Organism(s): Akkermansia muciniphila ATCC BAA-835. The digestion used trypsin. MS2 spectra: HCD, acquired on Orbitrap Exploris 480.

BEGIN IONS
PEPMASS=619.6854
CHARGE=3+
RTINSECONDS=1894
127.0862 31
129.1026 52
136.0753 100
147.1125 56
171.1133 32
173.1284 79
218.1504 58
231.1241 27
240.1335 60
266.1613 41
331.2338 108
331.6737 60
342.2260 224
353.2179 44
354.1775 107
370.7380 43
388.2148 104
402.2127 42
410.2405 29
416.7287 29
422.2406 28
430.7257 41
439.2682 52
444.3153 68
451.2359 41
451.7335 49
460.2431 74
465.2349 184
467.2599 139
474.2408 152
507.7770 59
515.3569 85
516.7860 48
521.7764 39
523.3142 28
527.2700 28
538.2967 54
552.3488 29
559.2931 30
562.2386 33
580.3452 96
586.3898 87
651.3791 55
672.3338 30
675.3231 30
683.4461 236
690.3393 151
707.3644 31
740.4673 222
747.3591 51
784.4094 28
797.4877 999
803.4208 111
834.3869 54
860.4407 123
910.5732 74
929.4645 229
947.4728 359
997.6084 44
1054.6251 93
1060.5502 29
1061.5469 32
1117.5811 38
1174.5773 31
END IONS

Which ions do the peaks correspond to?
147.1125 -> y1 +K; 218.1504 -> y2 +A; 331.2338 -> y3 +L; 444.3153 -> y4 +I; 515.3569 -> y5 +A; 586.3898 -> y6 +A; 683.4461 -> y7 +P; 342.2260 -> y7²⁺; 740.4673 -> y8 +G; 370.7380 -> y8²⁺; 797.4877 -> y9 +G; 910.5732 -> y10 +I; 997.6084 -> y11 +S; 1054.6251 -> y12 +G; 266.1613 -> b2 +KH; 527.2700 -> b5 +GGF; 690.3393 -> b6 +Y; 803.4208 -> b7 +L; 402.2127 -> b7²⁺; 860.4407 -> b8 +G; 430.7257 -> b8²⁺; 947.4728 -> b9 +S; 474.2408 -> b9²⁺; 1060.5502 -> b10 +I; 1117.5811 -> b11 +G; 559.2931 -> b11²⁺; 707.3644 -> b15²⁺; 129.1026 -> y1-H2O; 672.3338 -> b6-H2O; 929.4645 -> b9-H2O; 465.2349 -> b9-H2O²⁺; 521.7764 -> b10-H2O²⁺; 171.1133 -> internal LG; 240.1335 -> internal PAA; 353.2179 -> internal PAAI; 136.0753 -> Imm-Y; 1061.5469 -> b10+i

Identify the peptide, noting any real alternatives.
KHGGFYLGSIGGPAAILAK
Posterior probability: 99%

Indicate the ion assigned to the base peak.
The ion y9 accounts for m/z 797.4877: the last 9 residues (GGPAAILAK), charge 1+.

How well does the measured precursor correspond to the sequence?
theoretical_mz=619.6842; error=+1.9 ppm.

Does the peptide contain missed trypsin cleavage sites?
No cut occurred after K1, so the count is 1.